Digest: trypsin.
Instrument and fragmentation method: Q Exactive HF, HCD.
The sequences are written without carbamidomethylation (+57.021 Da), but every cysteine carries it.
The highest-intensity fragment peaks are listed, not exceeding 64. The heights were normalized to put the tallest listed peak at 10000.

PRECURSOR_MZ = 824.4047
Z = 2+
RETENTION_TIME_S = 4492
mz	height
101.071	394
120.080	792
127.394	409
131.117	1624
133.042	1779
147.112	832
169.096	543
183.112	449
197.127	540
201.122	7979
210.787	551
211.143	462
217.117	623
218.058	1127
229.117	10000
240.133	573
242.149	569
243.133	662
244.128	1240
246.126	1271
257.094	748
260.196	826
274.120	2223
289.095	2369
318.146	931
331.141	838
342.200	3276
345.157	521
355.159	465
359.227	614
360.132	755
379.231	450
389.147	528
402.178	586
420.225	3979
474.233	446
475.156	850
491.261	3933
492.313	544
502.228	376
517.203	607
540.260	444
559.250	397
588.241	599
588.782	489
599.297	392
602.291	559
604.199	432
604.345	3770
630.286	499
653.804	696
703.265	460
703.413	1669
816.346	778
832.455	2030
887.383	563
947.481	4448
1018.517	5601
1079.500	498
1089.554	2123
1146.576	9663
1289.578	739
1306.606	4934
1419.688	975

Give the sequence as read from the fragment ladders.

Converting the precursor at m/z 824.4047 (2+) to neutral mass gives 1646.795 Da.

From a start of water plus a proton (19.018), the y ions read from the C-terminal end:
y1 147.112: +128.094 = K
y2 260.196: +113.084 = L/I
y3 420.225: +160.029 = C(+57.02)
y4 491.261: +71.036 = A
y5 604.345: +113.084 = L/I
y6 703.413: +99.068 = V
y7 832.455: +129.042 = E
y8 947.481: +115.026 = D
y9 1018.517: +71.036 = A
y10 1089.554: +71.037 = A
y11 1146.576: +57.022 = G
y12 1306.606: +160.030 = C(+57.02)
y13 1419.688: +113.082 = L/I
Delta mass, final y ion to intact peptide (MH+): 228.11 = a gap that could be D + L/I, or E + V

b series read N-terminus first; origin at a proton (1.007):
b2 229.117: +228.110 = a gap that could be D + L/I, or E + V, or M + P
b3 342.200: +113.083 = L/I
b4 502.228: +160.028 = C(+57.02)
b5 559.250: +57.022 = G
b6 630.286: +71.036 = A
b 816.346: +186.060 = a gap that could be W, or A + D, or E + G

Together the steps give [gap 228.110]LCGAADEVLACLK, with each open stretch written as its mass. L stands for leucine or isoleucine, which have the same mass.

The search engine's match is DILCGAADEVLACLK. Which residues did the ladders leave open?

The gap of 228.110 is DI, calculated 228.111.
Peptide mass: 1646.801 Da (calculated).

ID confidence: 99%
Peak identities:
* 147.112 = y1+
* 260.196 = y2+
* 420.225 = y3+
* 491.261 = y4+
* 604.345 = y5+
* 703.413 = y6+
* 832.455 = y7+
* 947.481 = y8+
* 1018.517 = y9+
* 1089.554 = y10+
* 1146.576 = y11+
* 1306.606 = y12+
* 653.804 = y12++
* 1419.688 = y13+
* 229.117 = b2+
* 342.200 = b3+
* 502.228 = b4+
* 559.250 = b5+
* 630.286 = b6+
* 816.346 = b8+
* 474.233 = y4-NH3+
* 1289.578 = y12-NH3+
* 201.122 = a2+
* 602.291 = a6+
* 218.058 = int. CG
* 246.126 = int. LC-CO
* 274.120 = int. LC
* 289.095 = int. CGA
* 331.141 = int. LCG
* 345.157 = int. LAC
* 360.132 = int. CGAA
* 402.178 = int. LCGA
* 133.042 = Imm-C(cam)